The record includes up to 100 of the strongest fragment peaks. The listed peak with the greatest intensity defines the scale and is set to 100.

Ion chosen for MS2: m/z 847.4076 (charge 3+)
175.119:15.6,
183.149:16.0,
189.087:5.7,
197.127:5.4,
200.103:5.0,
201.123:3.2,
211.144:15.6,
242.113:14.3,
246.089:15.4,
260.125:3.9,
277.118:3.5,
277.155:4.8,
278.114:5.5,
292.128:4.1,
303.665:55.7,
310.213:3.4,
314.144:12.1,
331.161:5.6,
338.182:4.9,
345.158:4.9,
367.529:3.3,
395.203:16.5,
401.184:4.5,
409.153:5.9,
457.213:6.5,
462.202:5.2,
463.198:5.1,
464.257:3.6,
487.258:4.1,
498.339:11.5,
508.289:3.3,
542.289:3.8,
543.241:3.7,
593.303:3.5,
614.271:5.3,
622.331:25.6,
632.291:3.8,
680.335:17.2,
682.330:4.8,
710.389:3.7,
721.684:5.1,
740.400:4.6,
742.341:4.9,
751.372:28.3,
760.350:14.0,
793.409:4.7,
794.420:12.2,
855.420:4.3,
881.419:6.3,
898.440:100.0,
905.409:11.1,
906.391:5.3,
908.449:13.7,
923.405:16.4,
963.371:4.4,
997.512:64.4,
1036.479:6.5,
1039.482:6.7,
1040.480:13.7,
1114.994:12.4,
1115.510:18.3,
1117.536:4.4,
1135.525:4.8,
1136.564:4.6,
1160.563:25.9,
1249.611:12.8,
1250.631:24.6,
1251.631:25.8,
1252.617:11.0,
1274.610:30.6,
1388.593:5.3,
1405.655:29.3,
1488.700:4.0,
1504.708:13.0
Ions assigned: {"175.119": "y1 +R", "338.182": "y2 +Y", "395.203": "y3 +G", "508.289": "y4 +L", "622.331": "y5 +N", "751.372": "y6 +E", "898.440": "y7 +F", "997.512": "y8 +V", "1160.563": "y9 +Y", "1274.610": "y10 +N", "1405.655": "y11 +M", "1504.708": "y12 +V", "189.087": "b2 +TS", "260.125": "b3 +A", "331.161": "b4 +A", "632.291": "b7 +TEA", "760.350": "b8 +Q", "923.405": "b9 +Y", "1036.479": "b10 +L", "881.419": "y7-NH3", "242.113": "b3-H2O", "543.241": "b6-H2O", "614.271": "b7-H2O", "742.341": "b8-H2O", "905.409": "b9-H2O", "906.391": "b9-NH3", "1117.536": "b11-H2O", "200.103": "AQ internal", "246.089": "MN internal", "277.118": "FE internal", "277.155": "YL internal", "278.114": "NY internal", "292.128": "QY internal", "345.158": "VMN internal", "409.153": "MNY internal"}
Sequence: TSAATEAQYLVMNYVFENLGYR
Est. probability: 99%
Mods: none
Chemical formula: C114H170N28O36S
Error: -1.7 ppm
Share of listed intensity explained: 58%
Bond coverage: 18 of 21
Protein: GNAT family N-acetyltransferase (IGS65_003880, A0AAX1K5E1)
Location: 130-151
Taxon: Streptococcus mutans
Measured neutral mass: 2539.201 Da

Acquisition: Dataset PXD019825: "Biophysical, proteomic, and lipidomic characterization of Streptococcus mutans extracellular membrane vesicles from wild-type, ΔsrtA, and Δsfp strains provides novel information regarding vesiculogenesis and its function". Organism: Streptococcus mutans serotype C. Digestion: trypsin. Mass spectrometer used: Q Exactive HF.